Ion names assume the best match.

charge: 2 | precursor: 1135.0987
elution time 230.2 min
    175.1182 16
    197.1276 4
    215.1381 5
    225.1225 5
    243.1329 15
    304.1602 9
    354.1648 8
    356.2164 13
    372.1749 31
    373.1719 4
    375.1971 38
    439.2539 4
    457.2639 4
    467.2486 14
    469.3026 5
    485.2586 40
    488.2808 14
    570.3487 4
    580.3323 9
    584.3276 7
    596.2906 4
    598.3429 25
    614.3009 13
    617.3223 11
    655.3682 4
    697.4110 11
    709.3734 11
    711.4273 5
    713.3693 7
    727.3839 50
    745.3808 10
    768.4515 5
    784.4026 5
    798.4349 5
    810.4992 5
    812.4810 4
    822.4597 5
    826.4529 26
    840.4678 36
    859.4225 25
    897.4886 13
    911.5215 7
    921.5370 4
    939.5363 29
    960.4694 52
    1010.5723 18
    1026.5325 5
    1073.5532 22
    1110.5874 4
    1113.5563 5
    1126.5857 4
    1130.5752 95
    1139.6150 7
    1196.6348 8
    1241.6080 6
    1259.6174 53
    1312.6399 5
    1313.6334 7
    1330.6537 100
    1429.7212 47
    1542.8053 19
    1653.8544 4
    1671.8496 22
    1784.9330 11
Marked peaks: none
What it could be: unassigned

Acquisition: Protein cleavage by trypsin. MS2 spectra: HCD, acquired on Q Exactive.